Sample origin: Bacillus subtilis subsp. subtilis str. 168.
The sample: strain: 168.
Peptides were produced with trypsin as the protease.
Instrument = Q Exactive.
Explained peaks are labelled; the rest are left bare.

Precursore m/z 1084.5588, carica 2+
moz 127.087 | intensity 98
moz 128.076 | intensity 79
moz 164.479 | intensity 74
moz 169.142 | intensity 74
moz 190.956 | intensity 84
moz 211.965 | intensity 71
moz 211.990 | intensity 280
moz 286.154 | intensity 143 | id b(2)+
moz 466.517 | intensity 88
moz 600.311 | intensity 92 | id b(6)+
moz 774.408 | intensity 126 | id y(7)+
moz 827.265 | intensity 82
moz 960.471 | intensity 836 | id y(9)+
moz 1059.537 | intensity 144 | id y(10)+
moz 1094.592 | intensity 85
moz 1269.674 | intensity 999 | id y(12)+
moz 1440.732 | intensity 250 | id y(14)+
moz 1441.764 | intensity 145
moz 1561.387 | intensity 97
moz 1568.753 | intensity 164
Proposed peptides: {"VWTGGVQGNPLVGESGLEVNR": 0.90}
Elemental formula: C94H150N28O31; Explained intensity: 65%; Cleavages seen: 7 of 20; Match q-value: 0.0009; Measured neutral mass: 2167.103 Da; Order not fixed by the main ion series: V1-W2, T3-V6, G8-N9, P10-L11, G13-E14, S15-R21